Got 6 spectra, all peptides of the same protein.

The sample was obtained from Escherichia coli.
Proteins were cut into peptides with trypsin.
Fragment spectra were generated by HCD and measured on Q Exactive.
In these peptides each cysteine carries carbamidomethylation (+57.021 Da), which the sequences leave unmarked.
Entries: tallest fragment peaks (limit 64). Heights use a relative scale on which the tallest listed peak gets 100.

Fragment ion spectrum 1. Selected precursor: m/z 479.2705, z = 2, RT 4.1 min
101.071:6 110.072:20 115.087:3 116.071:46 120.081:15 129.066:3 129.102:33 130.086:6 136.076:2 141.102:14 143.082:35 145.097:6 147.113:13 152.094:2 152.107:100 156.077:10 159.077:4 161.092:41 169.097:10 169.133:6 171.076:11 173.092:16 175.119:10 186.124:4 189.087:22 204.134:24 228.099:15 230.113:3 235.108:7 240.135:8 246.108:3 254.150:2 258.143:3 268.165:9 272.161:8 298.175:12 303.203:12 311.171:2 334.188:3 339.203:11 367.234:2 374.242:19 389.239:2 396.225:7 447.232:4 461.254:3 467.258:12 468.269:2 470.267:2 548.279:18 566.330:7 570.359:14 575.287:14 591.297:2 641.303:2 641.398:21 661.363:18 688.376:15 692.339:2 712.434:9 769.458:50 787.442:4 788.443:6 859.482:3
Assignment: STGAAK[Crotonyl]AVGK (0.90)
Fragment assignments: 129.102 is y_1-H2O+, 130.086 is y_1-NH3+, 147.113 is y_1+, 161.092 is a_2+, 171.076 is b_2-H2O+, 186.124 is y_2-H2O+, 189.087 is b_2+, 204.134 is y_2+, 228.099 is b_3-H2O+, 230.113 is int(TGA), 246.108 is b_3+, 303.203 is y_3+, 339.203 is int(AAK[Crotonyl]), 367.234 is int(K[Crotonyl]AV), 374.242 is y_4+, 396.225 is int(GAAK[Crotonyl]), 470.267 is precursor-H2O++, 570.359 is y_5+, 641.398 is y_6+, 712.434 is y_7+, 769.458 is y_8+

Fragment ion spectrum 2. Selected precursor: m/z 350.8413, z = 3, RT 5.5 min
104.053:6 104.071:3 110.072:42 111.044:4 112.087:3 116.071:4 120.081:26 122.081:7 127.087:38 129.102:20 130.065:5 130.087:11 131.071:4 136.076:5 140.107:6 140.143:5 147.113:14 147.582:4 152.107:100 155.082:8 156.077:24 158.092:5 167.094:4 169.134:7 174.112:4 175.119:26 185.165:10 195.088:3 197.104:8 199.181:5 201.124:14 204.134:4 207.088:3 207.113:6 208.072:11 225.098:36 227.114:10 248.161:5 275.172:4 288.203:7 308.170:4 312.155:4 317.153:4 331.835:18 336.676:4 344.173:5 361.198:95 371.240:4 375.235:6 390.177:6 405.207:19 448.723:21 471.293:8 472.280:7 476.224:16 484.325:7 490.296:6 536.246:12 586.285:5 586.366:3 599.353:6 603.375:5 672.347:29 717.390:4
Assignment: GPSHK[Crotonyl]DWR (0.90)
Fragment assignments: 110.072 is imm. H, 112.087 is imm. R-NH3, 127.087 is a_2+, 155.082 is b_2+, 158.092 is y_1-NH3+, 175.119 is y_1+, 331.835 is y_7+++, 336.676 is y_4++, 344.173 is y_2-NH3+, 361.198 is y_2+, 405.207 is y_5++, 448.723 is y_6++, 476.224 is y_3+, 536.246 is int(SHK[Crotonyl]D), 672.347 is y_4+

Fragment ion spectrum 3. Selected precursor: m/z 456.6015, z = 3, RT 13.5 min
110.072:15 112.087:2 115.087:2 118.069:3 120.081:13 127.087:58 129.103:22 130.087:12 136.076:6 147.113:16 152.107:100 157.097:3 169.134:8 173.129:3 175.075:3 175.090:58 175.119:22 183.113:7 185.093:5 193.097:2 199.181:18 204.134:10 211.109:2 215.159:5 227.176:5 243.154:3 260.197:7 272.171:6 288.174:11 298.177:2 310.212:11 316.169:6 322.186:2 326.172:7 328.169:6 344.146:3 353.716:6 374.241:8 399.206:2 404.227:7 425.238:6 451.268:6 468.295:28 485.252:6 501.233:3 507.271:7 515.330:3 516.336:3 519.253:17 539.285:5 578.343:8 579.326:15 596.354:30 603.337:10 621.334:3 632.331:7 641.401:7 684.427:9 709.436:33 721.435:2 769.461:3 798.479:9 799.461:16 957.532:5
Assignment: IIPSSTGAAK[Crotonyl]AVGK (0.90)
Fragment assignments: 129.103 is y_1-H2O+, 130.087 is y_1-NH3+, 147.113 is y_1+, 152.107 is y_3++, 199.181 is a_2+, 204.134 is y_2+, 227.176 is b_2+, 298.177 is int(IPS), 374.241 is y_4+, 501.233 is int(PSSTGA), 641.401 is y_6+, 769.461 is y_8+, 957.532 is y_10+

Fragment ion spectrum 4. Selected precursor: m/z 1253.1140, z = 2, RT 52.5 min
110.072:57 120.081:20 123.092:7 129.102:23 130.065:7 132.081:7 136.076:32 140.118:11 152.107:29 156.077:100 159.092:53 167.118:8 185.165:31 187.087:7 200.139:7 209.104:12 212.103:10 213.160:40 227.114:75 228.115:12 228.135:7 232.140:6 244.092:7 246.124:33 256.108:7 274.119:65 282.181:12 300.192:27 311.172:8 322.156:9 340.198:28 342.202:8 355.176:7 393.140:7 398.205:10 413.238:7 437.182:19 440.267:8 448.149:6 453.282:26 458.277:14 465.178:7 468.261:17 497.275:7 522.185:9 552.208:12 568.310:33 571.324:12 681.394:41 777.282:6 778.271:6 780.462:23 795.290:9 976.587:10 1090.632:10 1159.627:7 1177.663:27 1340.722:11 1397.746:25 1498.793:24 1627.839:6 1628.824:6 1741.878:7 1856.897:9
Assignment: LVSWYDNETGYSNK[Crotonyl]VLDLIAH (0.90)
Fragment assignments: 110.072 is imm. H, 136.076 is imm. Y, 156.077 is y_1+, 159.092 is imm. W, 185.165 is a_2+, 209.104 is y_2-H2O+, 213.160 is b_2+, 227.114 is y_2+, 228.115 is y_2+ M+1, 244.092 is int(NE), 246.124 is int(SW-CO), 256.108 is int(SW-H2O), 274.119 is int(SW), 282.181 is b_3-H2O+, 300.192 is b_3+, 311.172 is int(NK[Crotonyl]), 340.198 is y_3+, 342.202 is int(LDL), 393.140 is int(YDN), 398.205 is int(SNK[Crotonyl]), 413.238 is int(DLIA), 437.182 is int(SWY), 453.282 is y_4+, 465.178 is int(WYD), 468.261 is b_4-H2O+, 497.275 is int(SNK[Crotonyl]V), 522.185 is int(YDNE), 552.208 is int(SWYD), 568.310 is y_5+, 681.394 is y_6+, 780.462 is y_7+, 976.587 is y_8+, 1090.632 is y_9+, 1177.663 is y_10+, 1340.722 is y_11+, 1397.746 is y_12+, 1498.793 is y_13+, 1627.839 is y_14+, 1741.878 is y_15+, 1856.897 is y_16+

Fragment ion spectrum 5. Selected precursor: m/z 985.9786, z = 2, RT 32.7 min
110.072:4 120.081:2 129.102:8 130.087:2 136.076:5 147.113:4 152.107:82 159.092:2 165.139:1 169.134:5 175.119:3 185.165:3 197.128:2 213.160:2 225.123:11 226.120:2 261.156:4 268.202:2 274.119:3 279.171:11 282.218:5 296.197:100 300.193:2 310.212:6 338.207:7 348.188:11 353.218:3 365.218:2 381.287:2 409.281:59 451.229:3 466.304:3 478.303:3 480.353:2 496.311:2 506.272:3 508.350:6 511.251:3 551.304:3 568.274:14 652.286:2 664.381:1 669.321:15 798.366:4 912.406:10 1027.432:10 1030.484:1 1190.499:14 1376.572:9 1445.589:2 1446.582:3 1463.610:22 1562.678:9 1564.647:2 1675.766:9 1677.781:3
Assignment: VK[Crotonyl]LVSWYDNETGYSNK (0.90)
Fragment assignments: 129.102 is y_1-H2O+, 130.087 is y_1-NH3+, 136.076 is imm. Y, 147.113 is y_1+, 159.092 is imm. W, 185.165 is int(LV-CO), 213.160 is int(LV), 261.156 is y_2+, 268.202 is a_2+, 274.119 is int(SW), 279.171 is b_2-NH3+, 282.218 is int(K[Crotonyl]L-CO), 296.197 is b_2+, 300.193 is int(LVS), 310.212 is int(K[Crotonyl]L), 348.188 is y_3+, 381.287 is a_3+, 409.281 is b_3+, 480.353 is a_4+, 496.311 is int(K[Crotonyl]LVS), 508.350 is b_4+, 511.251 is y_4+, 568.274 is y_5+, 669.321 is y_6+, 798.366 is y_7+, 912.406 is y_8+, 1027.432 is y_9+, 1190.499 is y_10+, 1376.572 is y_11+, 1445.589 is y_12-H2O+, 1446.582 is y_12-NH3+, 1463.610 is y_12+, 1562.678 is y_13+, 1675.766 is y_14+

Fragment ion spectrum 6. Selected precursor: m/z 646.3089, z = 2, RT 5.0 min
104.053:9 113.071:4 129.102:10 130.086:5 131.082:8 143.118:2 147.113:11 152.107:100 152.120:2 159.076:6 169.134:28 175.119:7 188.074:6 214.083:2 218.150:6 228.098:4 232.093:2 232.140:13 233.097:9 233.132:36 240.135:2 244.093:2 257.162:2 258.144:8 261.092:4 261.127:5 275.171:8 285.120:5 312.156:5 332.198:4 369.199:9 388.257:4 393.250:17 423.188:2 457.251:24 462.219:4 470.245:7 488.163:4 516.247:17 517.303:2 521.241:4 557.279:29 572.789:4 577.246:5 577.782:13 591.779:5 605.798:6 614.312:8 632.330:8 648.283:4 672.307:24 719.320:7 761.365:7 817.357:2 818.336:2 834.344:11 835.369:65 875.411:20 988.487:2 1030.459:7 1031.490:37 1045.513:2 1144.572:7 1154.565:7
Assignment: M[Oxidation]LK[Crotonyl]YDSTHGR (0.90)
Fragment assignments: 104.053 is imm. M, 175.119 is y_1+, 232.140 is y_2+, 233.132 is a_2+, 261.127 is b_2+, 369.199 is y_3+, 393.250 is b_3-CH4SO+, 457.251 is b_3+, 470.245 is y_4+, 516.247 is y_8++, 557.279 is y_5+, 572.789 is y_9++, 614.312 is precursor-CH4SO++, 672.307 is y_6+, 817.357 is y_7-H2O+, 818.336 is y_7-NH3+, 835.369 is y_7+, 1031.490 is y_8+, 1144.572 is y_9+

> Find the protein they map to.
Glyceraldehyde-3-phosphate dehydrogenase A (gapA, P0A9B4).

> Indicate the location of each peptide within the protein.
MLKYDSTHGR (44-53), GPSHKDWR (188-195), IIPSSTGAAKAVGK (204-217), STGAAKAVGK (208-217), VKLVSWYDNETGYSNK (306-321), LVSWYDNETGYSNKVLDLIAH (308-328).

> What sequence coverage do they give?
Coverage 17% (55/331 residues).